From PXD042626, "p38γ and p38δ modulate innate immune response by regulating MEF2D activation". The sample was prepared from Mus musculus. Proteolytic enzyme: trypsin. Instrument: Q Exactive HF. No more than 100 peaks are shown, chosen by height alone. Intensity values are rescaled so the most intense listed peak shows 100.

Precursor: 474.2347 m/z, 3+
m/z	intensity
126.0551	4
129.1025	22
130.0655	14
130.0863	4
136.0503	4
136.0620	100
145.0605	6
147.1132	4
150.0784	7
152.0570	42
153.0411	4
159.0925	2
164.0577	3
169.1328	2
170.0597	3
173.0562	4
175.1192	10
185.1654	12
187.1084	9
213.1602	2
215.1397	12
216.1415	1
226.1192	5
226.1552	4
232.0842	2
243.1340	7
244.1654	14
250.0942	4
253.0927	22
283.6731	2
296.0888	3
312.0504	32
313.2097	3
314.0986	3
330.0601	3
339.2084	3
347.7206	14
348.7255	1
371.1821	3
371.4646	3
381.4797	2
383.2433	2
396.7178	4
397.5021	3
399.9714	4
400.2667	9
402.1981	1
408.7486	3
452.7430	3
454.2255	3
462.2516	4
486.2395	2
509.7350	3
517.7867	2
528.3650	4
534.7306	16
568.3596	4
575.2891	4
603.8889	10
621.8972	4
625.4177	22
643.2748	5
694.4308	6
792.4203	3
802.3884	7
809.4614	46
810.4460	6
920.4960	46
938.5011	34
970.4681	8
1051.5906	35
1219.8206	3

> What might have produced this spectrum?
1. GDVLEDS[Phospho]PKRPK, firm, 99%

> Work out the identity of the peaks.
147.1132: y1 +K | 244.1654: y2 +P | 400.2667: y3 +R | 528.3650: y4 +K | 625.4177: y5 +P | 313.2097: y5²⁺ | 792.4203: y6 +S[Phospho] | 396.7178: y6²⁺ | 454.2255: y7²⁺ +D | 575.2891: y9²⁺ +LE | 173.0562: b2 +GD | 129.1025: y1-H2O | 130.0863: y1-NH3 | 226.1552: y2-H2O | 383.2433: y3-NH3 | 694.4308: y6-H3PO4 | 347.7206: y6-H3PO4²⁺ | 809.4614: y7-H3PO4 | 938.5011: y8-H3PO4 | 509.7350: y8-H2O²⁺ | 1051.5906: y9-H3PO4 | 145.0605: a2

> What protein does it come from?
Hepatoma-derived growth factor (Hdgf, P51859), residues 159 to 170.